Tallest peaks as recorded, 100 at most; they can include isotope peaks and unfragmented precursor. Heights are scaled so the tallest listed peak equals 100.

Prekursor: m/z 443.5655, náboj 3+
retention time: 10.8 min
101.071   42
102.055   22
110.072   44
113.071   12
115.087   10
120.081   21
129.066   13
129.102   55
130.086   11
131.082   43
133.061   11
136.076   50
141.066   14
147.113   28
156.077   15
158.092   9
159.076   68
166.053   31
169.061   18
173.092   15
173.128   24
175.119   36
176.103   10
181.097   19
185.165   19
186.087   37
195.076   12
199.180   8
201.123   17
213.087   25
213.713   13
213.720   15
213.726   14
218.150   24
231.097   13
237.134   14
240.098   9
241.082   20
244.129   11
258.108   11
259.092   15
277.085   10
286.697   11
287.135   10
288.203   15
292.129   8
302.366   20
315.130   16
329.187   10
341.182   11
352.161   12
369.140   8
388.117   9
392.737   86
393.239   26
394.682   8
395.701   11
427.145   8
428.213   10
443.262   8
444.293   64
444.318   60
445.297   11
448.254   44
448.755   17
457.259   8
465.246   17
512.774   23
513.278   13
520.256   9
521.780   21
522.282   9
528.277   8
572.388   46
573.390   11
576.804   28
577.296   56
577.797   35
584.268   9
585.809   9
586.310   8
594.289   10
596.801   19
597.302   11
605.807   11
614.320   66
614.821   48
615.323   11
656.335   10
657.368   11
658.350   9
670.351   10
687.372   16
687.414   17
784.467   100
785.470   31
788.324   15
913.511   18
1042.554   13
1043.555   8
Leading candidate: TGQEEPDKGVIR
ID confidence: confident, 99%
Monoisotopic mass: 1327.6732 Da
Error: +1.1 ppm
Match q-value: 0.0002
Source protein: Energy-dependent translational throttle protein EttA (ettA, A0A378K2R6)
Protein positions: 372-383
Organism: Legionella pneumophila
Measured neutral mass: 1327.675 Da
Assigned peaks: 175.119 = y(1), 288.203 = y(2), 572.388 = y(5), 286.697 = y(5)++, 687.414 = y(6), 784.467 = y(7), 392.737 = y(7)++, 913.511 = y(8), 457.259 = y(8)++, 1042.554 = y(9), 521.780 = y(9)++, 585.809 = y(10)++, 614.320 = y(11)++, 159.076 = b(2), 287.135 = b(3), 158.092 = y(1)-NH3, 448.254 = y(8)-H2O++, 512.774 = y(9)-H2O++, 576.804 = y(10)-H2O++, 577.296 = y(10)-NH3++, 605.807 = y(11)-NH3++, 141.066 = b(2)-H2O, 131.082 = a(2), 186.087 = internal-GQ, 213.087 = internal-PD, 231.097 = internal-EE-CO, 240.098 = internal-QE-H2O, 241.082 = internal-EE-H2O, 244.129 = internal-DK, 258.108 = internal-QE, 259.092 = internal-EE, 315.130 = internal-GQE, 341.182 = internal-PDK, 101.071 = imm(Q), 102.055 = imm(E), 393.239 = y(7)++ M+1, 448.755 = y(8)-H2O++ M+1, 513.278 = y(9)-H2O++ M+1, 522.282 = y(9)++ M+1, 573.390 = y(5) M+1, 577.797 = y(10)-NH3++ M+1, 586.310 = y(10)++ M+1, 614.821 = y(11)++ M+1, 615.323 = y(11)++ M+2, 785.470 = y(7) M+1, 1043.555 = y(9) M+1

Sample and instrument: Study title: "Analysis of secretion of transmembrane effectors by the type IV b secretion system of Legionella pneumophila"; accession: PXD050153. The sample derives from Legionella pneumophila. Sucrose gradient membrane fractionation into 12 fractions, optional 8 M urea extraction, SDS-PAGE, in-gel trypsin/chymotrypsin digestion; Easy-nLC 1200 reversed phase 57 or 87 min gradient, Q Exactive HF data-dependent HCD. The proteins were cleaved with trypsin. MS2 fragmentation method: HCD.